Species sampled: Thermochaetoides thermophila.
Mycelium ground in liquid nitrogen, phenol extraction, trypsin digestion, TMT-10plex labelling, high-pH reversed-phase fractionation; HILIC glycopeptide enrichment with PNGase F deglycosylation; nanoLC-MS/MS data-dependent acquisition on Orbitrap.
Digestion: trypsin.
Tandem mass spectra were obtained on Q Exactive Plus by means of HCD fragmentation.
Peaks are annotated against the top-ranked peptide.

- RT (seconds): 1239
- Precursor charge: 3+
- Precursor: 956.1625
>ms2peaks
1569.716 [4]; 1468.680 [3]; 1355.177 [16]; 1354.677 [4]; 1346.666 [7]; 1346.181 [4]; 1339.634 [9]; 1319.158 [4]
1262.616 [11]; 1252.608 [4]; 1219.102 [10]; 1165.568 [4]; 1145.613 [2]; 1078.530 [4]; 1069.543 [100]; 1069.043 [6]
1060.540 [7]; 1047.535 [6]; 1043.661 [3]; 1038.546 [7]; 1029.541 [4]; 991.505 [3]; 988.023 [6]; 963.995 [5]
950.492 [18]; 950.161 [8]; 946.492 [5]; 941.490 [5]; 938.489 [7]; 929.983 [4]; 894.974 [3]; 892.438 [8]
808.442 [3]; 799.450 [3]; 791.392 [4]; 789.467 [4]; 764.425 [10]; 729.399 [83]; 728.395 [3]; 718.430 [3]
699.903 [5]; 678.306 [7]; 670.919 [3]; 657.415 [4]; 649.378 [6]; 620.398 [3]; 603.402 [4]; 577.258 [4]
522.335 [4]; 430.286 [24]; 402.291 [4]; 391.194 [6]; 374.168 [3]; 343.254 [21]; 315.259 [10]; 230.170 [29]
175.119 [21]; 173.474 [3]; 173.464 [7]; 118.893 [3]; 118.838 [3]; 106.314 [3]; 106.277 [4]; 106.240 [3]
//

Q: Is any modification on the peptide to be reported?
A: Yes, specifically a TMT 6/10/11-plex tag on the N-terminus and a TMT 6/10/11-plex tag on K8.

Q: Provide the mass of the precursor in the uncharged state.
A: Subtract 1.00728 from the m/z and multiply the result by 3: 2865.466 Da.

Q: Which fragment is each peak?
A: 175.119 is y1 | 230.170 is intact tag | 315.259 is a1 | 343.254 is b1 | 374.168 is y3-NH3 | 391.194 is y3 | 402.291 is a2 | 430.286 is b2 | 577.258 is y5 | 649.378 is b8^2+ | 678.306 is y6 | 699.903 is b9^2+ | 729.399 is b5 | 764.425 is b10^2+ | 791.392 is y7 | 799.450 is int(PNK(+229.16)TE) | 808.442 is b6-H2O | 892.438 is y8 | 894.974 is b13^2+ | 929.983 is b14-NH3^2+ | 938.489 is b14^2+ | 950.161 is precursor-H2O^3+ | 950.492 is precursor-NH3^3+ | 963.995 is y16^2+ | 988.023 is b15^2+ | 991.505 is y9 | 1029.541 is b16-H2O^2+ | 1038.546 is b16^2+ | 1069.543 is y18^2+ | 1078.530 is y10 | 1145.613 is b18^2+ | 1165.568 is y11 | 1219.102 is y21^2+ | 1252.608 is y12 | 1262.616 is y22^2+ | 1339.634 is y13 | 1468.680 is y14 | 1569.716 is y15

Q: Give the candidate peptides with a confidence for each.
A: (+229.16)-LSPSDPNK(+229.16)TESSSSVTITGETDR
Confidence: confident, 99%